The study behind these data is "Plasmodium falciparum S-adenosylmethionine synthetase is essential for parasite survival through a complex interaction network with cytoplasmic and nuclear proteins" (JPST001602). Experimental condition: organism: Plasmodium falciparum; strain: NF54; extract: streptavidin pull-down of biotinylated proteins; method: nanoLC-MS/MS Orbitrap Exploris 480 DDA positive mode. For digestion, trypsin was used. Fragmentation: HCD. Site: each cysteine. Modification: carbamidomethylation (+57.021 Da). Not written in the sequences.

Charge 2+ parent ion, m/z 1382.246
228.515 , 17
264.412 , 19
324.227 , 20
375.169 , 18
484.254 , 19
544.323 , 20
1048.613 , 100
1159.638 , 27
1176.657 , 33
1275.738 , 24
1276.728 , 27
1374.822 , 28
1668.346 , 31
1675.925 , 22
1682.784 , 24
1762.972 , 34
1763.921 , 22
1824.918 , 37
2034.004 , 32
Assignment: SVFPLLTNESSDVVVQPYNSILTLK, 90%
PTMs: none
Elemental formula: C126H203N29O40
Share of listed intensity explained: 55%
Termini: one end was not made by the enzyme
Assigned peaks: y9 = 1048.613, y10 = 1176.657, y11 = 1275.738, y12 = 1374.822, y15 = 1675.925, y16 = 1762.972, b5 = 544.323, y10-NH3 = 1159.638, int PYN = 375.169